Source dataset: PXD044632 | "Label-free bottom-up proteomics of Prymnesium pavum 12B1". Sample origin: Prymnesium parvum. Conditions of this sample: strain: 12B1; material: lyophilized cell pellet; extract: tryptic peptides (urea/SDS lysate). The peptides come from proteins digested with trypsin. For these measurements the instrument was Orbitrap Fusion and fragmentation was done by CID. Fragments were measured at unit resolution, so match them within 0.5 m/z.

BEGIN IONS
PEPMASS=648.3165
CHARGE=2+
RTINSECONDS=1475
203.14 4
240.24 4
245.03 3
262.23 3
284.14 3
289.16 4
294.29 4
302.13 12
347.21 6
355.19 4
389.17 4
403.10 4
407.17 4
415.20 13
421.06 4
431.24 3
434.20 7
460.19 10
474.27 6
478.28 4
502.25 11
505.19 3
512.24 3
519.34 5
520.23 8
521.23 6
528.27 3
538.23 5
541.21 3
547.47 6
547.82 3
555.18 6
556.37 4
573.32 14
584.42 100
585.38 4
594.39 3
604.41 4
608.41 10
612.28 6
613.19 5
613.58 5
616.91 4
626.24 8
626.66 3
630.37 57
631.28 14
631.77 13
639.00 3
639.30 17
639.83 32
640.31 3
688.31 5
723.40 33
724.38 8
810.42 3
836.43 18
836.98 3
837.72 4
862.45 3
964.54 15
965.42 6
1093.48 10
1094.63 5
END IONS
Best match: TTEQIDSSSTVK - 99%
Modified residues: none
Molecular formula: C52H90N14O24
Calculated monoisotopic mass: 1294.6252 Da
Error: -5.2 ppm
Bonds covered: 7 of 11
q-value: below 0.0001
Protein: ADF-H domain-containing protein (AB1Y20_014697, A0AB34IEX3)
Protein positions: 76-87
Species: Prymnesium parvum
Neutral mass: 1294.618 Da
Assignments: {"203.14": "b(2)+", "347.21": "y(3)+", "434.20": "y(4)+", "460.19": "b(4)+", "555.18": "b(5)-H2O+", "573.32": "b(5)+", "608.41": "y(6)+", "639.30": "prec-H2O++", "688.31": "b(6)+", "723.40": "y(7)+", "724.38": "y(7)+ isotope", "836.43": "y(8)+", "862.45": "b(8)+", "964.54": "y(9)+", "965.42": "y(9)+ isotope", "1093.48": "y(10)+", "1094.63": "y(10)+ isotope"}